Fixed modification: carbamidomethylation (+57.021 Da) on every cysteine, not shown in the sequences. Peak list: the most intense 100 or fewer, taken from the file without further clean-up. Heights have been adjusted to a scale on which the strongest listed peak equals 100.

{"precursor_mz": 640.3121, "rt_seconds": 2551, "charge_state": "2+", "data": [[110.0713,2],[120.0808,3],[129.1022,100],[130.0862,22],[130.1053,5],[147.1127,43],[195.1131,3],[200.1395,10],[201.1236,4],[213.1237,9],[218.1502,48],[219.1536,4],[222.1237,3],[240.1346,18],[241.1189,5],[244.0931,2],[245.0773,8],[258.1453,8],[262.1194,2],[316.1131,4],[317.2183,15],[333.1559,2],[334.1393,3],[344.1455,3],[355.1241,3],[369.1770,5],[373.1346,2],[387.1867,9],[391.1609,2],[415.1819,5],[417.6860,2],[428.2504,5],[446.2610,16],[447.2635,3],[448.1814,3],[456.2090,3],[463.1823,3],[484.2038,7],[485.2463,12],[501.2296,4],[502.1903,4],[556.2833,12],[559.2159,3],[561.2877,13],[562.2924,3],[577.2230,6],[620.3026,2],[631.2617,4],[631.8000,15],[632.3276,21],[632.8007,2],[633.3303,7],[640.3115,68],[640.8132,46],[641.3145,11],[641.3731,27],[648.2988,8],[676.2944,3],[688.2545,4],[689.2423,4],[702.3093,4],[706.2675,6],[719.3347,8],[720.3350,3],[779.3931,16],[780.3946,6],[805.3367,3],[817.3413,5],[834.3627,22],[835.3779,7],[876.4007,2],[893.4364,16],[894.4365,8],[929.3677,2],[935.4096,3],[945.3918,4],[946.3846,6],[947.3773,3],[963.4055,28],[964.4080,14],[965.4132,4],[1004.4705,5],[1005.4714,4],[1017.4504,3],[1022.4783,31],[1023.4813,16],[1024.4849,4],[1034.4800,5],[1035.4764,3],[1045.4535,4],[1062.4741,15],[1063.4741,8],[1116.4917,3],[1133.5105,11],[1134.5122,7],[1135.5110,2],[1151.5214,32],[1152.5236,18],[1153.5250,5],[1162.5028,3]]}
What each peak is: {"147.1127": "y1 +K", "218.1502": "y2 +A", "317.2183": "y3 +V", "446.2610": "y4 +E", "561.2877": "y5 +D", "632.3276": "y6 +A", "779.3931": "y7 +F", "893.4364": "y8 +N", "1022.4783": "y9 +E", "1151.5214": "y10 +E", "258.1453": "b2 +KE", "387.1867": "b3 +E", "501.2296": "b4 +N", "648.2988": "b5 +F", "719.3347": "b6 +A", "834.3627": "b7 +D", "417.6860": "b7++", "963.4055": "b8 +E", "1062.4741": "b9 +V", "1133.5105": "b10 +A", "129.1022": "y1-H2O", "130.0862": "y1-NH3", "200.1395": "y2-H2O", "201.1236": "y2-NH3", "428.2504": "y4-H2O", "1004.4705": "y9-H2O", "240.1346": "b2-H2O", "241.1189": "b2-NH3", "369.1770": "b3-H2O", "484.2038": "b4-NH3", "702.3093": "b6-NH3", "817.3413": "b7-NH3", "945.3918": "b8-H2O", "946.3846": "b8-NH3", "1045.4535": "b9-NH3", "1116.4917": "b10-NH3", "620.3026": "a5", "935.4096": "a8", "1034.4800": "a9", "631.8000": "parent-NH3++", "640.3115": "parent++", "244.0931": "internal EN", "245.0773": "internal DE", "262.1194": "internal NF", "316.1131": "internal ADE", "333.1559": "internal NFA", "334.1393": "internal FAD", "344.1455": "internal DEV", "355.1241": "internal EEN-H2O", "373.1346": "internal EEN", "391.1609": "internal ENF", "415.1819": "internal ADEV", "448.1814": "internal NFAD", "463.1823": "internal FADE", "120.0808": "immonium F", "130.1053": "y1-H2O isotope", "219.1536": "y2 isotope", "447.2635": "y4 isotope", "562.2924": "y5 isotope", "633.3303": "y6 isotope", "640.8132": "parent++ isotope", "641.3145": "parent++ 2nd isotope", "720.3350": "b6 isotope", "780.3946": "y7 isotope", "894.4365": "y8 isotope", "964.4080": "b8 isotope", "965.4132": "b8 2nd isotope", "1005.4714": "y9-H2O isotope", "1023.4813": "y9 isotope", "1024.4849": "y9 2nd isotope", "1035.4764": "a9 isotope", "1063.4741": "b9 isotope", "1134.5122": "b10 isotope", "1135.5110": "b10 2nd isotope", "1152.5236": "y10 isotope", "1153.5250": "y10 2nd isotope"}
Plausible peptides:
- KEENFADEVAK (99%)
PTMs: none
Precursor mass error: +0.4 ppm
Share of listed intensity explained: 88%
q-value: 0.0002
Neutral mass: 1278.610 Da
Order not fixed by the main ion series: none

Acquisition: Proteins were digested with trypsin. Instrument: Orbitrap Exploris 480, HCD.